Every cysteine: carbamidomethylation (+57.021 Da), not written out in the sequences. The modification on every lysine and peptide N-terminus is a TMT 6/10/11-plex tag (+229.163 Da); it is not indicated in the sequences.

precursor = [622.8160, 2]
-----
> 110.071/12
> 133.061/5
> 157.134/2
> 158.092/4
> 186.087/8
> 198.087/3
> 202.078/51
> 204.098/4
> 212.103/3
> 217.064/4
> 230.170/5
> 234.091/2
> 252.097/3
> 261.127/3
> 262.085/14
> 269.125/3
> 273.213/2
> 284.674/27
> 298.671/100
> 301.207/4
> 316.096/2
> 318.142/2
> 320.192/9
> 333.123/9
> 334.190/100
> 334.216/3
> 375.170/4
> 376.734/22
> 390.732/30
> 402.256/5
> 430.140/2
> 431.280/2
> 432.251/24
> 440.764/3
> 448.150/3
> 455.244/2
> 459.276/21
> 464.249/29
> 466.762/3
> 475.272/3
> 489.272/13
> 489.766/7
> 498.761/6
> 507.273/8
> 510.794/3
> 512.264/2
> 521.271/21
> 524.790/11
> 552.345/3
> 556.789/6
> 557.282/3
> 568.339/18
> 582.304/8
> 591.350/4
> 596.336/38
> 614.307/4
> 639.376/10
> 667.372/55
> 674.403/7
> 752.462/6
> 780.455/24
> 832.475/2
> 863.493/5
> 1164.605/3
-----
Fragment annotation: immonium H = 110.071; y1 = 133.061; y2-H2O = 186.087; y2 = 204.098; cleaved tag = 230.170; internal-M(ox)N-CO = 234.091; internal-IM(ox) = 261.127; internal-M(ox)N = 262.085; a1 = 273.213; b1 = 301.207; y3 = 318.142; internal-M(ox)NA = 333.123; b5^2+ = 334.190; internal-IM(ox)N = 375.170; b6^2+ = 390.732; b2 = 402.256; a3 = 431.280; y4-NH3 = 448.150; b7-H2O^2+ = 455.244; b3 = 459.276; b7^2+ = 464.249; b8-H2O^2+ = 512.264; b8^2+ = 521.271; b9^2+ = 556.789; a4 = 568.339; b4 = 596.336; precursor-NH3^2+ = 614.307; a5 = 639.376; b5 = 667.372; a6 = 752.462; b6 = 780.455; b7-CH4SO = 863.493
First choice: ATGHAIM(ox)NAN (very high)
PTMs: oxidation on M7
Monoisotopic mass: 1243.6182 Da
Precursor error: -0.6 ppm
Cleavages seen: 9 of 9
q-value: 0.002
Observed mass: 1243.617 Da
Residues whose order the peaks leave open: none

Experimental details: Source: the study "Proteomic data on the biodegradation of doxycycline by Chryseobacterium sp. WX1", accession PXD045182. Sample species: Chryseobacterium sp. P567. Recorded for this sample: strain: WX1; material: cells; time: 24 h; medium: doxycycline degradation medium. The proteins were cleaved with trypsin. Data were collected with HCD fragmentation on Orbitrap Exploris 480.